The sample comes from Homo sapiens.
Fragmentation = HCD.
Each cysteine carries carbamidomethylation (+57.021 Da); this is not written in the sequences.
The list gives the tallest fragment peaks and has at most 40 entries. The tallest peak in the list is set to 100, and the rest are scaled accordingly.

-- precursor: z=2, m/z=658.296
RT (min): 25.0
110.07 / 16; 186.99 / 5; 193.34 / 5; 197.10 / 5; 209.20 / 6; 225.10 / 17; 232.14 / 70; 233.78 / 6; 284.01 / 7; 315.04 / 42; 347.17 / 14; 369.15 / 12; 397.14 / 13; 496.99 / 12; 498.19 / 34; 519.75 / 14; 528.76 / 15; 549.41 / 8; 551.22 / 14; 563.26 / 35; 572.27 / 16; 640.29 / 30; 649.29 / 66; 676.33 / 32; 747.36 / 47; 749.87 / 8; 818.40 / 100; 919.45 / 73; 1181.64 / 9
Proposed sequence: GDSHTAALTDDGR
Match probability: 99%
Mods: none | Theoretical neutral mass: 1314.5800 Da | Backbone bonds with an ion: 8 of 12 | Protein: Regulator of chromosome condensation (RCC1, P18754) | Position in protein: 127-139 | Species: Homo sapiens | Precursor neutral mass: 1314.577 Da
Fragment matches: 232.14 [y2 +GR], 347.17 [y3 +D], 676.33 [y6 +LTD], 747.36 [y7 +A], 818.40 [y8 +A], 919.45 [y9 +T], 528.76 [y10^2 +H], 572.27 [y11^2 +S], 397.14 [b4], 498.19 [b5 +T], 519.75 [y10-18^2], 563.26 [y11-18^2], 551.22 [b6-18], 369.15 [a4], 649.29 [prec-18^2], 197.10 [int SH-28], 225.10 [int SH], 110.07 [Imm-H]